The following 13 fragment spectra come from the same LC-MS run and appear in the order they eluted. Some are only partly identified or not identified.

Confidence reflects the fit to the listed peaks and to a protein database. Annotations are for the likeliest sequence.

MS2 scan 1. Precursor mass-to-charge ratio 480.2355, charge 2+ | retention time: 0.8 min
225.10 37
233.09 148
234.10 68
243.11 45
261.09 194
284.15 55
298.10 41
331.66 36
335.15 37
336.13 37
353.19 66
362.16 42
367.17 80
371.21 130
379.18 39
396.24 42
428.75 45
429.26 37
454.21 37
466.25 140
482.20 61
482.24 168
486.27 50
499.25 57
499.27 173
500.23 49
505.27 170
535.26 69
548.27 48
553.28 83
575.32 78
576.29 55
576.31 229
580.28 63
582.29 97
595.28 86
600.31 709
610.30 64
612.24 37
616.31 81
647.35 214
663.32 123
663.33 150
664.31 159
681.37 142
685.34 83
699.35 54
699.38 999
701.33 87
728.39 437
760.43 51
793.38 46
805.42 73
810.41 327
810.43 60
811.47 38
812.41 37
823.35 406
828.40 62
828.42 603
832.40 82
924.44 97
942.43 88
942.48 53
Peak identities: 699.38: y6, 600.31: y5, 828.42: y7, 810.41: y7-H2O, 261.09: b2, 499.27: y4, 482.24: y4-NH3, 233.09: a2, 681.37: y6-H2O, 466.25: internal VTQH, 371.21: y3, 582.29: y5-H2O, 367.17: internal TQH, 353.19: y3-H2O, 225.10: internal HS
Interpretation: MEVTQHSK [0.95]
Share of listed intensity explained: 49% | Residues whose order the peaks leave open: H6-K8

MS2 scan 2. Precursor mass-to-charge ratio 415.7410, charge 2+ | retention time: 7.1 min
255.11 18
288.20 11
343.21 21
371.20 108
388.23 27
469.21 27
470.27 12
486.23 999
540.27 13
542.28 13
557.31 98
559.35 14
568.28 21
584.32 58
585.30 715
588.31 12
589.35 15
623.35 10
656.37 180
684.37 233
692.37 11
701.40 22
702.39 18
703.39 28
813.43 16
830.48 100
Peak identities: 486.23: b4, 585.30: b5, 684.37: b6, 656.37: a6, 371.20: b3, 830.48: precursor, 557.31: a5, 469.21: b4-NH3, 343.21: a3, 568.28: b5-NH3, 255.11: b2-NH3, 559.35: y5, 470.27: internal RVDV
Interpretation: DRVDVVK [0.85]
Share of listed intensity explained: 91% | Residues whose order the peaks leave open: D1-R2

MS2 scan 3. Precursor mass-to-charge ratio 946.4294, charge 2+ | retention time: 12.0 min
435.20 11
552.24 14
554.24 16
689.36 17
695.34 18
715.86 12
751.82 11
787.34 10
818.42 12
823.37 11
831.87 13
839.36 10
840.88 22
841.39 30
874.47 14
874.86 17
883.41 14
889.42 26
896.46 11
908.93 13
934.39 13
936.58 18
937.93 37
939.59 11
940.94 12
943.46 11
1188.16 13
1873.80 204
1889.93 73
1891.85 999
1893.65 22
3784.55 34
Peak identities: 1891.85: precursor, 937.93: precursor-NH3++, 889.42: y19++, 840.88: y18++, 695.34: y7, 883.41: y9, 552.24: b6-H2O, 831.87: y18-H2O++
Interpretation: NPSPSSGGSHTSTGFGGTTR [0.60]

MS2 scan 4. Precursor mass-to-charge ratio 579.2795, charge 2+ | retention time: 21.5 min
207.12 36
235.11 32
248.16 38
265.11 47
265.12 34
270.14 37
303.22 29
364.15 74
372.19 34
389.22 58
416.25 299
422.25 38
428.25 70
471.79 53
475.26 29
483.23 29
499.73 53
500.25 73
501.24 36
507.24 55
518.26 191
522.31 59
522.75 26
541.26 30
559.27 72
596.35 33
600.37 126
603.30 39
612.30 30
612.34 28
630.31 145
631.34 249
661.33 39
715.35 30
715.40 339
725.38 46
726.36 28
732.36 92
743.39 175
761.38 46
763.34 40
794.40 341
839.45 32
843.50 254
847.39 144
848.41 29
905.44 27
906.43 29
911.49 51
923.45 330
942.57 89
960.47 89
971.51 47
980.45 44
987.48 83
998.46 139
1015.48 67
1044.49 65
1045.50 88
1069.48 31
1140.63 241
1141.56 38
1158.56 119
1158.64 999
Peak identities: 794.40: y6, 923.45: y7, 631.34: y5, 518.26: y4, 364.15: b3, 500.25: y4-H2O, 389.22: y3, 207.12: a2, 372.19: y3-NH3, 235.11: b2, 1069.48: y8-NH3, 905.44: y7-H2O
Interpretation: AYEYIEQNK [0.90]
Share of listed intensity explained: 23% | Residues whose order the peaks leave open: A1-Y2, Q7-K9

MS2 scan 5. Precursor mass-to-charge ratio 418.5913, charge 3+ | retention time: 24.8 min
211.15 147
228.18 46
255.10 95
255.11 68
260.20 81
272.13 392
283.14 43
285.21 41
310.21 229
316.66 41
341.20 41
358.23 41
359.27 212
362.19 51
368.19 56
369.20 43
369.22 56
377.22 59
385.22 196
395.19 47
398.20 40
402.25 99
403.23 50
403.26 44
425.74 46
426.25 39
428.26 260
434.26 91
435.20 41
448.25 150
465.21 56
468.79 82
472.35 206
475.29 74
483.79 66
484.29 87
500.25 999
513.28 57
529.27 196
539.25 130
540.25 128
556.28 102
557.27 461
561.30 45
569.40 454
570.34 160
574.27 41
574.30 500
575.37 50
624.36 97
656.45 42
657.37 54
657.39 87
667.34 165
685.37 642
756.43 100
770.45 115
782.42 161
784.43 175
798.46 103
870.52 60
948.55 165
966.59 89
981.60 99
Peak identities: 500.25: b4, 685.37: b6, 557.27: b5, 569.40: y5, 272.13: b2, 310.21: internal PLV, 359.27: y3, 472.35: y4, 385.22: b3, 667.34: b6-H2O, 782.42: b7, 448.25: b8++, 211.15: internal PL, 539.25: b5-H2O, 540.25: b5-NH3, 255.11: b2-NH3, 368.19: b3-NH3, 657.37: a6, 285.21: y5++
Interpretation: DRLDGKPLVIK [0.95]
Share of listed intensity explained: 55% | Residues whose order the peaks leave open: D1-R2, V9-K11

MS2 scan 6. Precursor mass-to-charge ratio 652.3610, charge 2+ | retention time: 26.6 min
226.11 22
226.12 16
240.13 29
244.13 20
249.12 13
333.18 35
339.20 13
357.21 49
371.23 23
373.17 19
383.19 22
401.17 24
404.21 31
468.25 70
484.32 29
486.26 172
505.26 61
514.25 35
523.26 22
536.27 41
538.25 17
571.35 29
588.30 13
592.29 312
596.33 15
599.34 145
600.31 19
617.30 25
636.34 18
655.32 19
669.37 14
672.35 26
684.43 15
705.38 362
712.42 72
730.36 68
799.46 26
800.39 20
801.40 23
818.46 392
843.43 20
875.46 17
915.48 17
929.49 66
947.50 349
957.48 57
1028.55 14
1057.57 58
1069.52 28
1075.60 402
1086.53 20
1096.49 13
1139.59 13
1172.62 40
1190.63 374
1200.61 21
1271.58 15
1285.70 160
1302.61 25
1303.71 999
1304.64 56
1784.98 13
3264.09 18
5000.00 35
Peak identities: 1303.71: precursor, 1075.60: y10, 818.46: y8, 1190.63: y11, 705.38: y7, 947.50: y9, 592.29: y6, 486.26: b4, 599.34: b5, 712.42: b6, 468.25: b4-H2O, 929.49: y9-H2O, 357.21: b3, 1172.62: y11-H2O, 484.32: internal KELL, 571.35: a5, 371.23: internal KEL, 244.13: y2-H2O, 373.17: y4-NH3, 684.43: a6, 339.20: b3-H2O, 1139.59: b11-H2O
Interpretation: IDKELLTTAGDK [0.99]
Share of listed intensity explained: 76% | Residues whose order the peaks leave open: T7-K12

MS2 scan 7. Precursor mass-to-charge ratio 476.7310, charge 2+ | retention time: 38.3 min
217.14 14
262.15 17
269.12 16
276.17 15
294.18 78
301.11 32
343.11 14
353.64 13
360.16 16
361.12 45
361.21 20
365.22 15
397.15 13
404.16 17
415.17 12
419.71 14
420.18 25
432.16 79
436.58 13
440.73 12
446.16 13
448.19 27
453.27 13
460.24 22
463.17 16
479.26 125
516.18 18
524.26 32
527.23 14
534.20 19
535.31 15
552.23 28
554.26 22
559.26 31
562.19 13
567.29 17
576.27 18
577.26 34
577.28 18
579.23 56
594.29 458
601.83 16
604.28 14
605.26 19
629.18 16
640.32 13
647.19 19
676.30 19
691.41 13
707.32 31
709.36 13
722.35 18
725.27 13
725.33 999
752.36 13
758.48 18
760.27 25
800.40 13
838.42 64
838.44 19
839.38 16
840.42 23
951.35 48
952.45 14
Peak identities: 725.33: y6, 594.29: y5, 479.26: y4, 294.18: y2, 838.42: y7, 361.12: internal MDN, 577.26: y5-NH3, 301.11: internal DNA, 707.32: y6-H2O, 448.19: internal DNAF, 576.27: y5-H2O, 360.16: internal LMD, 276.17: y2-H2O, 365.22: y3, 419.71: y7++
Interpretation: GGLMDNAFK [0.98]
Share of listed intensity explained: 67% | Residues whose order the peaks leave open: F8-K9

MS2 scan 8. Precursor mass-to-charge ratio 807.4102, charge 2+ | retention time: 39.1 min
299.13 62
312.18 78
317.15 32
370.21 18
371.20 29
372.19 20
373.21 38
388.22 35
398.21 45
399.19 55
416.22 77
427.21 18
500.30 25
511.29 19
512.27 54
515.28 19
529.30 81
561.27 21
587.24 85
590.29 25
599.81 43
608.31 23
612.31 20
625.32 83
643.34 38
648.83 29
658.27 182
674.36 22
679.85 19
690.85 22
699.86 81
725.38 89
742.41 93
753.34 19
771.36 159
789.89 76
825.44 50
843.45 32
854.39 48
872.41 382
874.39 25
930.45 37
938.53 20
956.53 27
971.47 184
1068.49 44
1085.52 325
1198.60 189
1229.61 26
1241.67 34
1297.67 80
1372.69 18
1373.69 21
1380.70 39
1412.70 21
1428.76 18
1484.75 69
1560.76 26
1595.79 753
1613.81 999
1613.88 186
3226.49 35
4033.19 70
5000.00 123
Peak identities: 1613.81: precursor, 872.41: y7, 1085.52: y9, 1198.60: y10, 971.47: y8, 658.27: y5, 771.36: y6, 742.41: b7, 725.38: b7-NH3, 587.24: y4, 699.86: y12++, 529.30: b5, 1297.67: y11, 312.18: y2, 416.22: b4, 299.13: b3-H2O, 399.19: b4-NH3, 512.27: b5-NH3, 825.44: b8-H2O, 854.39: y7-H2O, 398.21: b4-H2O, 1068.49: y9-NH3, 599.81: y10++, 1380.70: y12-H2O, 643.34: b6, 388.22: a4, 843.45: b8, 317.15: b3, 690.85: y12-H2O++, 938.53: b9-H2O, 511.29: b5-H2O, 753.34: y6-H2O, 427.21: y3
Interpretation: QSTVLNVTLAC(cam)DHR [0.99]
Share of listed intensity explained: 66% | Residues whose order the peaks leave open: Q1-S2, H13-R14

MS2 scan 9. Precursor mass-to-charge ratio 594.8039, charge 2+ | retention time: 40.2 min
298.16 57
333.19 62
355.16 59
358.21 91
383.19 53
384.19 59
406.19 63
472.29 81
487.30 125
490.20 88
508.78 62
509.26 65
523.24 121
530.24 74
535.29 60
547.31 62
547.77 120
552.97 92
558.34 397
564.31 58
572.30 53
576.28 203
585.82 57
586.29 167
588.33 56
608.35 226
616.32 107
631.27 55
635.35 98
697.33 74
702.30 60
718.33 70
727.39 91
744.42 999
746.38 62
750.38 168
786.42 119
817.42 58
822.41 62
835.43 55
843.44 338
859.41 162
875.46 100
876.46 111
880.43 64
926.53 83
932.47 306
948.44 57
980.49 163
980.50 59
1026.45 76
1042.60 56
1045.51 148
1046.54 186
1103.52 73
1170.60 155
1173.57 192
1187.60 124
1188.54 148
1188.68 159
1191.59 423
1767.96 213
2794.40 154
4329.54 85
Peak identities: 744.42: y6, 558.34: y5, 932.47: y8, 1046.54: y9, 586.29: precursor-NH3++, 487.30: y4, 876.46: y7 M+1, 875.46: y7, 727.39: y6-NH3, 702.30: b7, 631.27: b6
Interpretation: AANGMWAAQLR [0.99]
Share of listed intensity explained: 31% | Residues whose order the peaks leave open: A8-R11

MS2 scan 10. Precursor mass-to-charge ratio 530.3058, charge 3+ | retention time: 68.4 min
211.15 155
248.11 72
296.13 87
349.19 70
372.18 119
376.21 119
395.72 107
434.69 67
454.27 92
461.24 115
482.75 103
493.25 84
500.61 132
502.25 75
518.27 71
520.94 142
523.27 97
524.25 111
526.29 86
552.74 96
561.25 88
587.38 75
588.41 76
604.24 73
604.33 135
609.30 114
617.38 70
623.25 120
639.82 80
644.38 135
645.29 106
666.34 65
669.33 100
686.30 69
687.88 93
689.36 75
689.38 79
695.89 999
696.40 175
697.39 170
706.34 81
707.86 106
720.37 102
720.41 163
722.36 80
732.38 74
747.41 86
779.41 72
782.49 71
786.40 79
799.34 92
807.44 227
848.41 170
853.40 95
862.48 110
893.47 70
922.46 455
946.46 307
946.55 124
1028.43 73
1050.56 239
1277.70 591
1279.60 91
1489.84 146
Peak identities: 695.89: y12++, 1277.70: y11, 922.46: y7, 1050.56: y8, 807.44: y6, 1489.84: y13, 644.38: y5, 782.49: b8
Interpretation: VVLGGIKDYINEIR [0.95]
Share of listed intensity explained: 33% | Residues whose order the peaks leave open: G4-I6, I10-R14

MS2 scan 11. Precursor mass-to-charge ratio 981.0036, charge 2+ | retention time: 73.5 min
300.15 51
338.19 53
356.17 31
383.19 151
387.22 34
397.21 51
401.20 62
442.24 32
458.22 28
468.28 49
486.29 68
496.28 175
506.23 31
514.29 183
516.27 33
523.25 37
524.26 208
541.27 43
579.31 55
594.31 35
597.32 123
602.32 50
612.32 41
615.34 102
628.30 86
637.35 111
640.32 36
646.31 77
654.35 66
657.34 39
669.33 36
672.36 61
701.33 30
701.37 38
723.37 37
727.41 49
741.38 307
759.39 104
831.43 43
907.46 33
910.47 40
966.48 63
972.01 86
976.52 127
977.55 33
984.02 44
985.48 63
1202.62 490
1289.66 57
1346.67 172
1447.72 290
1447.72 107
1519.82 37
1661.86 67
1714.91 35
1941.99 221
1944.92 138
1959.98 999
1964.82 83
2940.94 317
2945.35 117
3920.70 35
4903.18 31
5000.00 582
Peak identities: 1447.72: y14, 524.26: y10-NH3++, 514.29: b5, 496.28: b5-H2O, 1346.67: y13, 383.19: b4-H2O, 976.52: b10-H2O, 597.32: b6-H2O, 1447.72: b15-H2O, 615.34: b6, 972.01: precursor-H2O++, 486.29: a5, 1661.86: y16, 654.35: b7-H2O, 401.20: b4, 672.36: b7, 1289.66: y12, 300.15: b3, 831.43: y16++, 907.46: y18-H2O++
Interpretation: EIGTLTGQPPPSSVTSSRF [0.90]
Share of listed intensity explained: 31% | Residues whose order the peaks leave open: E1-G3, Q8-F19

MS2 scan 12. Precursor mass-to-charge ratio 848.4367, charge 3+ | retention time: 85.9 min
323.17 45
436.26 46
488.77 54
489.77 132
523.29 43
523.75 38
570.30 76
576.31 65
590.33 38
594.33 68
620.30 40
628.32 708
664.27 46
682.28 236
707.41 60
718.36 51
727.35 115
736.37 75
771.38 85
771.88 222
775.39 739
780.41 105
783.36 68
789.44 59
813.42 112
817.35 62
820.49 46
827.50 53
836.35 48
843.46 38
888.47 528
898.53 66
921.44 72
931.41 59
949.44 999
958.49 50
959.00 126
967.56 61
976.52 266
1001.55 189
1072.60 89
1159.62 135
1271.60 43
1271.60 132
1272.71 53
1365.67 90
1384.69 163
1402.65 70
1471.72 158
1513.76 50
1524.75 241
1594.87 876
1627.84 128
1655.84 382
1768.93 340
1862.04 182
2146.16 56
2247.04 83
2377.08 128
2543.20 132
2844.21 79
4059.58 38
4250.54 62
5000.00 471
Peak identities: no assignments
Interpretation: none found

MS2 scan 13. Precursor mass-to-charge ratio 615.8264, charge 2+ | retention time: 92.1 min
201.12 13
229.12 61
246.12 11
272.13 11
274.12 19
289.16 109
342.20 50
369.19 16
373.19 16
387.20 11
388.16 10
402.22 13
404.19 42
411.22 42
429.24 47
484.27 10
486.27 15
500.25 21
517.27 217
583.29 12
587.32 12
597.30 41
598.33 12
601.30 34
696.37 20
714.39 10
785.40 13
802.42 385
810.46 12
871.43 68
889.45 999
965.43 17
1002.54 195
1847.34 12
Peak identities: 889.45: y7, 802.42: y6, 517.27: y4, 1002.54: y8, 289.16: y2, 229.12: b2, 342.20: b3, 429.24: b4, 411.22: b4-H2O, 404.19: y3, 597.30: b5-H2O, 500.25: y4-NH3, 696.37: b6-H2O, 274.12: internal SW, 373.19: internal SWV, 369.19: internal ISW-H2O, 486.27: internal ISWV, 785.40: y6-NH3, 598.33: y5-H2O, 387.20: internal ISW, 272.13: y2-NH3, 714.39: b6
Interpretation: DLISWVLDNR [0.98]
Share of listed intensity explained: 91% | Residues whose order the peaks leave open: D1-L2, W5-V6, N9-R10

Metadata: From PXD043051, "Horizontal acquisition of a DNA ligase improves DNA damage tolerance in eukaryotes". Organism of origin: Adineta vaga. Sample details: material: whole animal soluble protein extract. Protease used: trypsin. The instrument used was timsTOF Pro.